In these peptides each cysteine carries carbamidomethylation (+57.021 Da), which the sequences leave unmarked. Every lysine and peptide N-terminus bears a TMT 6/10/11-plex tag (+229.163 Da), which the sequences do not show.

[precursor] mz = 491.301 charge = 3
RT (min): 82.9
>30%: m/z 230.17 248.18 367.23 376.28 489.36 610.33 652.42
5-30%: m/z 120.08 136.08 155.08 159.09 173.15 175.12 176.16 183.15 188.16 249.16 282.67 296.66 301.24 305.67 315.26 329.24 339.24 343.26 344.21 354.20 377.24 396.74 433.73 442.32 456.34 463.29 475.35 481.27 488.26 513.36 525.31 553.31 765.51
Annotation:
376.28	y1 +K
489.36	y2 +I
652.42	y3 +Y
765.51	y4 +I
367.23	b1 +H
553.31	b2 +W
610.33	b3 +G
305.67	b3 2+
354.20	b4 2+ +P
296.66	b3-H2O 2+
339.24	a1
525.31	a2
155.08	GP internal
136.08	immonium Y
159.09	immonium W
230.17	tag ion
Best hit: HWGPIYIK
Match probability: 99%
Next best: nothing close
PTMs: only the fixed ones
Explained intensity: 60%
Bonds covered: 7 of 7
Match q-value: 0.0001

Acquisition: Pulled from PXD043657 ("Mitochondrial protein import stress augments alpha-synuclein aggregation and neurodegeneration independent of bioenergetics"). The sample is from Mus musculus. Mouse model of Parkinson disease expressing A53T alpha-synuclein was compared with the same model carrying a mild mitochondrial protein import clogger (Ant1 mutant). Detergent-insoluble fractions of spinal cord were analysed by TMT proteomics to find co-aggregating mitochondrial proteins. The sample: material: spinal cord, Triton X-100 insoluble fraction; extract: 0.5% Triton X-100 insoluble fraction. Proteolytic enzyme: trypsin. Run on Orbitrap Fusion Lumos.